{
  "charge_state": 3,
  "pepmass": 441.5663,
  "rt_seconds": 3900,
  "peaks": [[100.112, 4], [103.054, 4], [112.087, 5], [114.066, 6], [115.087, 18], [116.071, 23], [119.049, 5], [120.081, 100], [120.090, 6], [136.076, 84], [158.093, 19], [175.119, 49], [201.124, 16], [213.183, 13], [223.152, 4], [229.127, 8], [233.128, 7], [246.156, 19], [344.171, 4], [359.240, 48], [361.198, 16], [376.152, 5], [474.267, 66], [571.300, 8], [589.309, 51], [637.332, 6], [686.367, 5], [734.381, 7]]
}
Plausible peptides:
1. FGRLDPYDLAR | 99%
Modified residues: none
Monoisotopic mass: 1321.6779 Da
Precursor mass error: -0.6 ppm
Explained intensity: 83%
Bonds covered: 7 of 10
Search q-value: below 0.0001
Neutral mass: 1321.677 Da
Stretches of unproven order: F1-R3, L4-D5
Explained peaks: 112.087 [Imm-R-NH3], 120.081 [Imm-F], 136.076 [Imm-Y], 158.093 [y1-NH3], 175.119 [y1], 229.127 [y2-NH3], 246.156 [y2], 344.171 [b3-NH3], 359.240 [y3], 361.198 [b3], 376.152 [int DPY], 474.267 [y4], 571.300 [b5-H2O], 589.309 [b5], 637.332 [y5], 686.367 [b6], 734.381 [y6]

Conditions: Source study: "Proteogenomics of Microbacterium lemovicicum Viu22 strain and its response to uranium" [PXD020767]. Sample source (organism): Microbacterium sp. LEw-1055. Conditions of this sample: strain: Viu22. Peptides were produced with trypsin as the protease. The spectra were recorded on Q Exactive HF.